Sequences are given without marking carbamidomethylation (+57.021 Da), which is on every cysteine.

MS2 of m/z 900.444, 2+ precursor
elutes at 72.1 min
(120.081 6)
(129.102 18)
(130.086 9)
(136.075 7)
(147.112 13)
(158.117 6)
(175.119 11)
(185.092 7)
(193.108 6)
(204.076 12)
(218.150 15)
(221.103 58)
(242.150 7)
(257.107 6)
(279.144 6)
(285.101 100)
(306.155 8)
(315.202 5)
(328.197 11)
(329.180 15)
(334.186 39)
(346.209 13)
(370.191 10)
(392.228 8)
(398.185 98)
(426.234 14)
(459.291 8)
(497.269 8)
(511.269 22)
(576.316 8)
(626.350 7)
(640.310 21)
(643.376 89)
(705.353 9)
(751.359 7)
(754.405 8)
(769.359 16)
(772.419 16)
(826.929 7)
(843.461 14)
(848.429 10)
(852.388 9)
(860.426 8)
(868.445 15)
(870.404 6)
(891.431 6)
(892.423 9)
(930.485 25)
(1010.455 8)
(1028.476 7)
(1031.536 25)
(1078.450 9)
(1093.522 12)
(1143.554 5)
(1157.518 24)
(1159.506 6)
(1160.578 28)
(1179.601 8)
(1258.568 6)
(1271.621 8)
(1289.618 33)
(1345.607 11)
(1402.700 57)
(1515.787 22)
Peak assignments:
y1+ 147.112
y2+ 218.150
y3+ 346.209
y4+ 459.291
y6+ 643.376
y7+ 772.419
y8+ 843.461
y9+ 930.485
y10+ 1031.536
y11+ 1160.578
y12+ 1289.618
y13+ 1402.700
y14+ 1515.787
y15++ 826.929
b2+ 285.101
b3+ 398.185
b4+ 511.269
b5+ 640.310
b6+ 769.359
b7+ 870.404
b9+ 1028.476
b10+ 1157.518
y1-H2O+ 129.102
y1-NH3+ 130.086
y3-H2O+ 328.197
y3-NH3+ 329.180
y6-NH3+ 626.350
y7-H2O+ 754.405
y11-NH3+ 1143.554
y12-H2O+ 1271.621
b2-CH4SO+ 221.103
b3-CH4SO+ 334.186
b5-CH4SO+ 576.316
b6-CH4SO+ 705.353
b7-H2O+ 852.388
b9-H2O+ 1010.455
a2+ 257.107
a3+ 370.191
p-CH4SO++ 868.445
p-H2O++ 891.431
internal PS 185.092
internal LQ 242.150
internal PSLQ 426.234
internal PSLQA 497.269
Putative peptide: M[Oxidation]HILEETSAEPSLQAK - near certain, 99%
Mods: oxidation on M1; Source protein: Myocardin-related transcription factor A (MRTFA, Q969V6); Location: 42-57; Species: Homo sapiens

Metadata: The specimen is from Homo sapiens. Protein cleavage by trypsin. The experiment used HCD for fragmentation.